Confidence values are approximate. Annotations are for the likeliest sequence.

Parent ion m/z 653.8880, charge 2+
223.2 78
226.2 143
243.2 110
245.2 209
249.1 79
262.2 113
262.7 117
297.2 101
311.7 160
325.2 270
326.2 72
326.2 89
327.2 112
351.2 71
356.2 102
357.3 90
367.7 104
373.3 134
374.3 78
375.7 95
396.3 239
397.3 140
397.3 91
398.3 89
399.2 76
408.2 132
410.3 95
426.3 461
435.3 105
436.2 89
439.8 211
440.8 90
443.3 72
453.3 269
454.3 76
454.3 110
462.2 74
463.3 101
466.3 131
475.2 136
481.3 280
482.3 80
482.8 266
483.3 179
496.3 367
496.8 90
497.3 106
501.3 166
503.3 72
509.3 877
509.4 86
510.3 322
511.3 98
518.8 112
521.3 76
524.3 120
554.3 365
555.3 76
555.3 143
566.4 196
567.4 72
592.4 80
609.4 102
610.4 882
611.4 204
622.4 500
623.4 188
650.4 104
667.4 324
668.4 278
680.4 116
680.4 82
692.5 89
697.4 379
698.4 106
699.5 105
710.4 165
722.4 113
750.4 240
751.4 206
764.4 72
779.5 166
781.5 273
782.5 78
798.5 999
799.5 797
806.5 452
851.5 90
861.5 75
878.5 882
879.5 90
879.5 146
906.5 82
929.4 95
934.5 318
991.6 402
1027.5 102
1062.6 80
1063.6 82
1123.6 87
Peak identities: y2 +IL = 245.2; y3 +Q = 373.3; y4 +Q = 501.3; y6 +PV = 697.4; y7 +T = 798.5; b5 = 410.3; b6 +V = 509.3; b7 +T = 610.4; b9 +PV = 806.5; b10 +Q = 934.5; b11 +Q = 1062.6; y3-NH3 = 356.2; y4-H2O = 483.3; y6-NH3 = 680.4; y7-NH3 = 781.5; b7-H2O = 592.4; a4 = 325.2; b7 13C = 611.4; y6 13C = 698.4; y7-NH3 13C = 782.5
Best match: ALPAGVTPVQQIL
Estimated probability: 0.99
Modified residues: none | Calculated monoisotopic mass: 1305.7656 Da | Explained intensity: 32% | Backbone bonds with an ion: 6 of 12 | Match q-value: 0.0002 | From protein: Transcription initiation factor IIA subunit 1 (GTF2A1, P52655) | Measured neutral mass: 1305.761 Da | Order not shown by the fragments: A1-G5, P8-V9

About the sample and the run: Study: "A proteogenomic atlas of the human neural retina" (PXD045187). Biological source: Homo sapiens. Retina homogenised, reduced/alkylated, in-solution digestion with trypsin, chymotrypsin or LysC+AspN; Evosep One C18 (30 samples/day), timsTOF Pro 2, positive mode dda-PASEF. Experimental condition: material: neural retina; clinical group: healthy (no visual impairment). enzyme=chymotrypsin. Instrument | timsTOF Pro 2. Fragment m/z values are accurate only to about 0.5.